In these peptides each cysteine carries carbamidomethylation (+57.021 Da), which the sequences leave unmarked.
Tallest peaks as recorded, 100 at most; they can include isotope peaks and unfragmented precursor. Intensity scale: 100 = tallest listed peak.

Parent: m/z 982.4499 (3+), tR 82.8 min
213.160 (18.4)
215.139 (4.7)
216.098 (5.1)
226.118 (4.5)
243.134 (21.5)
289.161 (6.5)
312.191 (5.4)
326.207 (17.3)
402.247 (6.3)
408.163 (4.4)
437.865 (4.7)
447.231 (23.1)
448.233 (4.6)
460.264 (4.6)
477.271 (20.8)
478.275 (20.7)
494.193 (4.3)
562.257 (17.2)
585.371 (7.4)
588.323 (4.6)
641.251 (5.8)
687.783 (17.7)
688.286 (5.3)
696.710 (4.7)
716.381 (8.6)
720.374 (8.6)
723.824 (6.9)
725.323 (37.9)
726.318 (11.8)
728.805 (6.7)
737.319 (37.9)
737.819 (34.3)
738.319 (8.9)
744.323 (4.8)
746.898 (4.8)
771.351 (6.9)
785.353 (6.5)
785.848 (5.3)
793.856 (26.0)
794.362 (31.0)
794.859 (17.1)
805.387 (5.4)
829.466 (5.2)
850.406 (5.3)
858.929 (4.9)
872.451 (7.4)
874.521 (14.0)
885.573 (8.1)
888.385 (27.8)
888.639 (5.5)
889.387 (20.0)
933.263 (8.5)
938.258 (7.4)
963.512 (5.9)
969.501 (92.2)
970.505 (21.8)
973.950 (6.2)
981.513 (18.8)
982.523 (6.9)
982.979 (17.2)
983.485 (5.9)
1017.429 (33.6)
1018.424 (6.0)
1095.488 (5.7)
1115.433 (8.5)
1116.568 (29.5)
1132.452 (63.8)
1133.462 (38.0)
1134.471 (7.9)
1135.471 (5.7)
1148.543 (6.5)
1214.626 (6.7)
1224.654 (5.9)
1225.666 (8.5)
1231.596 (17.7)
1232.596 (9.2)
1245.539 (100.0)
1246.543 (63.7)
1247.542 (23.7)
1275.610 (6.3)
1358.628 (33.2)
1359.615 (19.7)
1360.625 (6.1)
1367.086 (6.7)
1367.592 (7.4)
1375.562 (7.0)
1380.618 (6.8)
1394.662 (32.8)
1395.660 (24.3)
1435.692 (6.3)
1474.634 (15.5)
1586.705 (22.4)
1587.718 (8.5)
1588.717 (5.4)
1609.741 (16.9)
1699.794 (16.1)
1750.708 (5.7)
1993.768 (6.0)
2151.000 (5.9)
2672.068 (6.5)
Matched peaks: 447.231 y4, 562.257 y5 +D, 725.323 y6 +Y, 888.385 y7 +Y, 1017.429 y8 +E, 1132.452 y9 +D, 1245.539 y10 +I, 1358.628 y11 +I, 213.160 b2 +VI, 737.319 b14^2, 1586.705 b15 +L, 793.856 b15^2, 1699.794 b16 +I, 850.406 b16^2, 1115.433 y9-17, 728.805 b14-17^2, 785.353 b15-17^2, 215.139 internal IT, 216.098 internal TN, 448.233 y4 isotope, 737.819 b14^2 isotope, 738.319 b14^2 2nd isotope, 785.848 b15-17^2 isotope, 794.362 b15^2 isotope, 794.859 b15^2 2nd isotope, 889.387 y7 isotope, 1018.424 y8 isotope, 1133.462 y9 isotope, 1134.471 y9 2nd isotope, 1135.471 y9 3rd isotope, 1246.543 y10 isotope, 1247.542 y10 2nd isotope, 1587.718 b15 isotope, 1588.717 b15 2nd isotope
Plausible peptides:
1) VITNFDSGHDTDGNLIIDEYYDNTGR via the M+1 peak: probable, 90%
PTMs: none | Elemental formula: C126H186N34O48 | Theoretical neutral mass: 2943.3159 Da | Cleavages seen: 10 of 25 | Protein: Protein-glutamine gamma-glutamyltransferase 5 (TGM5, O43548) | Location: 298-323 | Precursor neutral mass: 2944.328 Da (M+1 peak) | Order not fixed by the main ion series: V1-I2, T3-N14, N23-R26

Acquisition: The sample under study is from Homo sapiens. The protease here was trypsin. Fragmentation: HCD.